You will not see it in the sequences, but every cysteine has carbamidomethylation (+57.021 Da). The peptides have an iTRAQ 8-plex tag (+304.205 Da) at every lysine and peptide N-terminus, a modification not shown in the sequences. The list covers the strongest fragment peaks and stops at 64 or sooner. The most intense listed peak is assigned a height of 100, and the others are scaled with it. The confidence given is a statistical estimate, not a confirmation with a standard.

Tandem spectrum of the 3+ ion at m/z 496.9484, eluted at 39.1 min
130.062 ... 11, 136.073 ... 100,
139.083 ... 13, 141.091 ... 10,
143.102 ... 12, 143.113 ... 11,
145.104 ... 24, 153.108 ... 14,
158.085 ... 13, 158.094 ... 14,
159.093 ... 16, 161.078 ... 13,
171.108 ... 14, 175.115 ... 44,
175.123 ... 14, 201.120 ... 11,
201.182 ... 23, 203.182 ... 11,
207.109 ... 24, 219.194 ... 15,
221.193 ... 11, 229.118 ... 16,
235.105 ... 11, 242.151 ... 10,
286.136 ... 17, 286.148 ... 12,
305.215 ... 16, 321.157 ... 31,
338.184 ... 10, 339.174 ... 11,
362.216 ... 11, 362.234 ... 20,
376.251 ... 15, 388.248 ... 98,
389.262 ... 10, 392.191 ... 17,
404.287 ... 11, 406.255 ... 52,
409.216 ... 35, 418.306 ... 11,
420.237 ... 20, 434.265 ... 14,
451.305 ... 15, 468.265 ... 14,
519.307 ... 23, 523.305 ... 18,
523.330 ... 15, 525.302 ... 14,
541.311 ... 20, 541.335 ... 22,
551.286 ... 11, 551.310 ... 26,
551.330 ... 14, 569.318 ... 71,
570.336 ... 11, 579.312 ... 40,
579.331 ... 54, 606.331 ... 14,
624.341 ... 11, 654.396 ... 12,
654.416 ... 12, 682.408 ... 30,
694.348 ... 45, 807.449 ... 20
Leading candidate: TYLLDGIAYR - secure, 99%
Modified residues: only the fixed ones | Molecular formula: C62[13C]7H109N16[15N]O19 | Precursor error: -3.8 ppm | Backbone bonds with an ion: 7 of 9 | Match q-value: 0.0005 | Protein's organism: Felis catus | Precursor neutral mass: 1487.823 Da
Identified fragments: y2 = 338.184, y3 = 409.216, y5 = 579.331, y6 = 694.348, y7 = 807.449, b1 = 406.255, b2 = 569.318, b3 = 682.408, y1-NH3 = 158.094, y2-NH3 = 321.157, y2-NH3++ = 161.078, y3-NH3 = 392.191, b2-H2O = 551.310, a2 = 541.335, a3 = 654.416, LD internal = 229.118, AY internal = 235.105, GIA internal = 242.151, imm Y = 136.073, tag ion = 305.215

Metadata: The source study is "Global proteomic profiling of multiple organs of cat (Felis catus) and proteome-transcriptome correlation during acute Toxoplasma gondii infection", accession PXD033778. The sample material stems from Felis catus. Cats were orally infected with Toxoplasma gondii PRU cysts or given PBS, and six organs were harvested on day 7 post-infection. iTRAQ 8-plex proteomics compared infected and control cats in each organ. Recorded for this sample: time: 7 days post-infection. Enzyme: trypsin. Mass spectrometer used: TripleTOF 5600.